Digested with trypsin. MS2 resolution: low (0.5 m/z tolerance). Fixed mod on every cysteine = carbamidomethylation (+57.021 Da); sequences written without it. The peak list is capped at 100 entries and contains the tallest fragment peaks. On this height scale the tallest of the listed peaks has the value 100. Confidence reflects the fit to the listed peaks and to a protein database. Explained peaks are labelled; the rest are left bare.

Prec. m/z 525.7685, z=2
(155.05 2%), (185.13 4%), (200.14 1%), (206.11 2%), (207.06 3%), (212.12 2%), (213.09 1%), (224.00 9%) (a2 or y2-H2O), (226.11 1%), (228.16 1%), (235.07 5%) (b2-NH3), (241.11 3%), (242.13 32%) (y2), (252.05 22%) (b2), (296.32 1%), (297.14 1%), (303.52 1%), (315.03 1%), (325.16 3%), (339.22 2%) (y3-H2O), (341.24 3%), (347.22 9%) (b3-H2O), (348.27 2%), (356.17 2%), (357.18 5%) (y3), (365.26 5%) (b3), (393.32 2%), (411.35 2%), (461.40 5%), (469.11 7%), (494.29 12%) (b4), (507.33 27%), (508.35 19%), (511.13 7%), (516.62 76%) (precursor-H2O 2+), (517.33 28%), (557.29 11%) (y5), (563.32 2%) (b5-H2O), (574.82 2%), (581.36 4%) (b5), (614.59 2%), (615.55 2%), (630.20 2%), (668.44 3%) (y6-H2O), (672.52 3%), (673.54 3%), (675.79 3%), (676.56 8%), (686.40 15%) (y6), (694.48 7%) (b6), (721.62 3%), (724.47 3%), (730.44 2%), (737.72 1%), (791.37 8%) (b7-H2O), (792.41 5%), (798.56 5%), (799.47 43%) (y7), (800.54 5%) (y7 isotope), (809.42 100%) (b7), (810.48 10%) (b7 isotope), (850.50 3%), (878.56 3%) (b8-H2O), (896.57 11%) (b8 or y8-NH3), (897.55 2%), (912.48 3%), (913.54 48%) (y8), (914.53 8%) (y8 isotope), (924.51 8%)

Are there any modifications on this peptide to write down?
Yes, report a heavy SILAC label on K9.

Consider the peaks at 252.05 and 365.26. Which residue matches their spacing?
Subtraction gives 113.21, which matches the residue mass of leucine or isoleucine (L/I) (113.08).

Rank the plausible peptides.
HNIESIDSK(+8.01)
How sure: 0.99
Other candidates: none

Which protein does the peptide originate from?
Accessory gene regulator protein A (agrA, P0A0I7), residues 208 to 216 (shared; other genes: 6).